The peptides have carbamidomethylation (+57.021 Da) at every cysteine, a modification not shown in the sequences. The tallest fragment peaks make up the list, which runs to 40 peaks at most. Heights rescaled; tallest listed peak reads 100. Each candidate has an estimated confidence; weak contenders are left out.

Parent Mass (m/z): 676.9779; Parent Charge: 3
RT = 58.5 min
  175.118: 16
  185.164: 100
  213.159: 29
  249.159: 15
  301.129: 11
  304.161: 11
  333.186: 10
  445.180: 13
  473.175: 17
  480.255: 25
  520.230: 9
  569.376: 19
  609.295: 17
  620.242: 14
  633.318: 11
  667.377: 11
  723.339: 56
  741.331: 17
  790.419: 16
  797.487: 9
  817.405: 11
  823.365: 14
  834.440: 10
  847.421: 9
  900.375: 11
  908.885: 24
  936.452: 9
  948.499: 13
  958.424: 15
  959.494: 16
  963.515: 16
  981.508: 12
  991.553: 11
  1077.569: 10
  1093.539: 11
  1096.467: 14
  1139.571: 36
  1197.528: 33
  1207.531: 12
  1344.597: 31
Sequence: IVGDYHFTCNVNEFASR
Estimated confidence: 99%
Modifications: only the fixed ones
Monoisotopic mass: 2027.9160 Da
Precursor mass error: -2.0 ppm
Explained intensity: 57%
Bond coverage: 11 of 16
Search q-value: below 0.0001
Species: Nasonia vitripennis
Precursor neutral mass: 2027.912 Da
Order not shown by the fragments: G3-Y5, T8-C9, N10-V11, A15-S16
Peak annotations:
  175.118: 16 [y1]
  185.164: 100 [a2]
  213.159: 29 [b2]
  249.159: 15 [unassigned]
  301.129: 11 [YH internal]
  304.161: 11 [unassigned]
  333.186: 10 [y3]
  445.180: 13 [unassigned]
  473.175: 17 [GDYH internal]
  480.255: 25 [y4]
  520.230: 9 [unassigned]
  569.376: 19 [unassigned]
  609.295: 17 [y5]
  620.242: 14 [unassigned]
  633.318: 11 [unassigned]
  667.377: 11 [unassigned]
  723.339: 56 [y6]
  741.331: 17 [y12++]
  790.419: 16 [unassigned]
  797.487: 9 [unassigned]
  817.405: 11 [unassigned]
  823.365: 14 [unassigned]
  834.440: 10 [unassigned]
  847.421: 9 [unassigned]
  900.375: 11 [y15-NH3++]
  908.885: 24 [y15++]
  936.452: 9 [y8]
  948.499: 13 [unassigned]
  958.424: 15 [y16++]
  959.494: 16 [unassigned]
  963.515: 16 [unassigned]
  981.508: 12 [unassigned]
  991.553: 11 [unassigned]
  1077.569: 10 [unassigned]
  1093.539: 11 [unassigned]
  1096.467: 14 [unassigned]
  1139.571: 36 [unassigned]
  1197.528: 33 [y10]
  1207.531: 12 [unassigned]
  1344.597: 31 [y11]

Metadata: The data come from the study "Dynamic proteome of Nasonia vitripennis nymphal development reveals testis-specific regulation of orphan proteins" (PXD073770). The sample is from Nasonia vitripennis. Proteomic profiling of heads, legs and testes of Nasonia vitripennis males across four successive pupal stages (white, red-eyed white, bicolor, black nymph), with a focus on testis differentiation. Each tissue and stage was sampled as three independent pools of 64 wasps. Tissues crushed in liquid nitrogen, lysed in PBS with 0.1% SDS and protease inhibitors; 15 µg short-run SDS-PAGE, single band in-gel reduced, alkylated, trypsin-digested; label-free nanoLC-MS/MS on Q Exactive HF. Proteolytic enzyme: trypsin. Instrument of acquisition: Q Exactive HF.